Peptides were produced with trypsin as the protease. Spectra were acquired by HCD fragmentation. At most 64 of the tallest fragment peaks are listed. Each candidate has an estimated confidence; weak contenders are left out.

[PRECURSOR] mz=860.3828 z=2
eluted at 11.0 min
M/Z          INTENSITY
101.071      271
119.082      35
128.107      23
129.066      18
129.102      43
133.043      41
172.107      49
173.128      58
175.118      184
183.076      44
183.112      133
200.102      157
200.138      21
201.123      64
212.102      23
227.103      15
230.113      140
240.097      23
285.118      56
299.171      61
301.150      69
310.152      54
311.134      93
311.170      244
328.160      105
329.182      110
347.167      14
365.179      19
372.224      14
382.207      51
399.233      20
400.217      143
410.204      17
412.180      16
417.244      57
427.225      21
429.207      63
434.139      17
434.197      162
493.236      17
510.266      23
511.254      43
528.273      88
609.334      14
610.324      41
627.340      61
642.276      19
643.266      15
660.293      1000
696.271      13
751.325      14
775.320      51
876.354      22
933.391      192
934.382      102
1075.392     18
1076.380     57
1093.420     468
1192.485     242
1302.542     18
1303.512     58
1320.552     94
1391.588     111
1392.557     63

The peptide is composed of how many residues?
Its length is 16 residues.

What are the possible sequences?
VTQAQVC[Carbamidomethyl]GTDPESGDR
Reliability: 99%
Next best: n/a

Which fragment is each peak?
101.071 = imm(Q); 133.043 = imm(C(cam)); 172.107 = internal-QA-CO; 173.128 = a2; 175.118 = y1; 183.112 = b2-H2O; 200.102 = internal-QA; 201.123 = b2; 212.102 = internal-TQ-H2O; 227.103 = internal-PE; 230.113 = internal-TQ; 299.171 = internal-AQV; 301.150 = internal-TQA; 311.170 = b3-H2O; 328.160 = internal-QAQ; 329.182 = b3; 347.167 = y3; 372.224 = a4; 382.207 = b4-H2O; 400.217 = b4; 427.225 = internal-QAQV; 429.207 = internal-TQAQ; 434.197 = y4; 510.266 = b5-H2O; 511.254 = b5-NH3; 528.273 = b5; 609.334 = b6-H2O; 610.324 = b6-NH3; 627.340 = b6; 642.276 = y6-H2O; 643.266 = y6-NH3; 660.293 = y6; 751.325 = y14-H2O²⁺; 775.320 = y7; 933.391 = y9; 1076.380 = y10-NH3; 1093.420 = y10; 1192.485 = y11; 1302.542 = y12-H2O; 1303.512 = y12-NH3; 1320.552 = y12; 1391.588 = y13